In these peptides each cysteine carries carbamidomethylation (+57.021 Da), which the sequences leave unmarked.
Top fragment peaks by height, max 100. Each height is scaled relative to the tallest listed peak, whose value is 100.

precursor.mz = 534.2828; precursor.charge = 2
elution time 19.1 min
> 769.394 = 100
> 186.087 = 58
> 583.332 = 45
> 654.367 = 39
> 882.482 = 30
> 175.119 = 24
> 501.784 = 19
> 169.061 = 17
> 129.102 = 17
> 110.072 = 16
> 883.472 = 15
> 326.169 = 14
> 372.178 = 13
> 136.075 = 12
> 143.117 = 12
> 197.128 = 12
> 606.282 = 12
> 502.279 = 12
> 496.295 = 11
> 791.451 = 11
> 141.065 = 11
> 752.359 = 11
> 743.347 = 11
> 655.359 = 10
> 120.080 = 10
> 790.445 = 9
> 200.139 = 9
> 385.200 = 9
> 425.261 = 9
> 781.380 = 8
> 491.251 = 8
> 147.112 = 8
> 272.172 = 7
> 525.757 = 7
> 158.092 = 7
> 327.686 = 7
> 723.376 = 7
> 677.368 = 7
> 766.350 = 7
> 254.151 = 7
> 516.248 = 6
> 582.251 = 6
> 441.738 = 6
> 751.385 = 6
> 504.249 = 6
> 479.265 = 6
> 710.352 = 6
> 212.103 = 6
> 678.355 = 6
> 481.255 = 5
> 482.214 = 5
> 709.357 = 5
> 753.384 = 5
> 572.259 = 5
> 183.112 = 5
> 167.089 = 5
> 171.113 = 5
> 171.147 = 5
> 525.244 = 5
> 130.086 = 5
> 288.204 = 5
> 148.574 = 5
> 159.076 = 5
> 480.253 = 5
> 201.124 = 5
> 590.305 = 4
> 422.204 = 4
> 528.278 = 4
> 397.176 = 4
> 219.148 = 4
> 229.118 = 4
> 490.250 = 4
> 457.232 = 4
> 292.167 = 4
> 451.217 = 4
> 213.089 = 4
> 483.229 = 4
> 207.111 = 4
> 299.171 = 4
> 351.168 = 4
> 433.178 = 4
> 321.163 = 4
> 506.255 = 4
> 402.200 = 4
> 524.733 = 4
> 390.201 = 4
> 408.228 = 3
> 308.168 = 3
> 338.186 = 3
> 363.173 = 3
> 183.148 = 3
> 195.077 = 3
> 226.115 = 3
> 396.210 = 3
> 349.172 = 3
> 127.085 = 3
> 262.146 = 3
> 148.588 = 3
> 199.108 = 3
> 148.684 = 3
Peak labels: 175.119 = y1 +R, 288.204 = y2 +I, 425.261 = y3 +H, 496.295 = y4 +A, 583.332 = y5 +S, 292.167 = y5^2, 654.367 = y6 +A, 327.686 = y6^2, 769.394 = y7 +N(deam), 385.200 = y7^2, 882.482 = y8 +L, 441.738 = y8^2, 186.087 = b2 +AN, 299.171 = b3 +L, 572.259 = b6 +N(deam)AS, 408.228 = y3-NH3, 479.265 = y4-NH3, 751.385 = y7-H2O, 752.359 = y7-NH3, 490.250 = y9-NH3^2, 169.061 = b2-NH3, 397.176 = b4-NH3, 158.092 = a2, 141.065 = int. AS-H2O, 159.076 = int. AS, 201.124 = int. LN(deam)-CO, 229.118 = int. LN(deam), 110.072 = Imm-H
Best hit: ANLN(deam)ASAHIR
Conf.: 0.99
Could also be: none
Chemical formula: C44H74N16O15
Bond coverage: 8 of 9
Residues whose order the peaks leave open: A1-N2

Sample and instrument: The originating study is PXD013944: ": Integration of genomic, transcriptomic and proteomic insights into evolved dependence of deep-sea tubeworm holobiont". Sample conditions: organism: Paraescarpia echinospica with endosymbiont; material: trophosome; setting: deep-sea cold seep. Protein digestion was performed with trypsin. Mass spectrometer used: LTQ Orbitrap.